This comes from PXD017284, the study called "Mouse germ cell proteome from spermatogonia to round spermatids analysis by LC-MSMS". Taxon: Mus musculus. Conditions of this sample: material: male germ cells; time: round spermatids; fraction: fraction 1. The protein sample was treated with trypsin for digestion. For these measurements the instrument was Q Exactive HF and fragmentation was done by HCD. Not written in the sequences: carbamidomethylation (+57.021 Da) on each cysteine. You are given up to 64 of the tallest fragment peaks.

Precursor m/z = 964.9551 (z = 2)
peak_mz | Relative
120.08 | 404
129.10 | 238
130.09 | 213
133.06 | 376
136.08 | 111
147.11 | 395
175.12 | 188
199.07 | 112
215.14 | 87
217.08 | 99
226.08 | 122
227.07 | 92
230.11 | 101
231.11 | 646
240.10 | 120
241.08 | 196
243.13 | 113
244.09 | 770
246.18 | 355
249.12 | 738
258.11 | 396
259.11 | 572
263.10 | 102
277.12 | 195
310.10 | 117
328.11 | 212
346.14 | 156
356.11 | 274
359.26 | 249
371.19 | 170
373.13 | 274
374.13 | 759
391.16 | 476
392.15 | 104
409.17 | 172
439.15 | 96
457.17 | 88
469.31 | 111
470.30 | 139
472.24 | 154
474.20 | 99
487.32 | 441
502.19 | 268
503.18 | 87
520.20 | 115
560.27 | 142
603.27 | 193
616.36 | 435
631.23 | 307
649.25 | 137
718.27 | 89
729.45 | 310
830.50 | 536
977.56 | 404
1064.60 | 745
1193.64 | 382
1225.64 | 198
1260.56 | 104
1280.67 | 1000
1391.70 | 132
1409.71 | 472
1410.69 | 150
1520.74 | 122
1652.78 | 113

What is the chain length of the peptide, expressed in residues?
Residue count: 16.

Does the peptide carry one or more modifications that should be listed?
No, none.

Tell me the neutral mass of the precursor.
Applying (m/z − 1.00728) × 2 yields 1927.896 Da.

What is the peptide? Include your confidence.
EFDQESESFTLEQIVK [0.99]

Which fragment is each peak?
F immonium	120.08
y1-H2O	129.10
y1-NH3	130.09
y1	147.11
ES-H2O internal	199.07
TL internal	215.14
ES internal	217.08
QE-CO internal	230.11
QE-H2O internal	240.10
LE internal	243.13
DQ internal	244.09
y2	246.18
a2	249.12
QE internal	258.11
b2-H2O	259.11
FD internal	263.10
b2	277.12
y3	359.26
LEQ internal	371.19
DQE internal	373.13
b3-H2O	374.13
FDQ internal	391.16
b3	392.15
y4-H2O	469.31
y4-NH3	470.30
TLEQ internal	472.24
y4	487.32
b4-H2O	502.19
b4	520.20
y5	616.36
b5-H2O	631.23
b5	649.25
b6-H2O	718.27
y6	729.45
y7	830.50
y8	977.56
y9	1064.60
y10	1193.64
y11	1280.67
y12-H2O	1391.70
y12	1409.71
y13-NH3	1520.74
y14	1652.78

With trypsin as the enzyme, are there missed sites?
There are none.

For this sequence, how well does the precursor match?
The calculated m/z comes out at 964.9598, for an error of -4.9 ppm.

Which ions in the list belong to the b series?
b2, b3, b4 and b5.

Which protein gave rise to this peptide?
Dynein axonemal heavy chain 2 (Dnah2, P0C6F1), residues 1361 to 1376.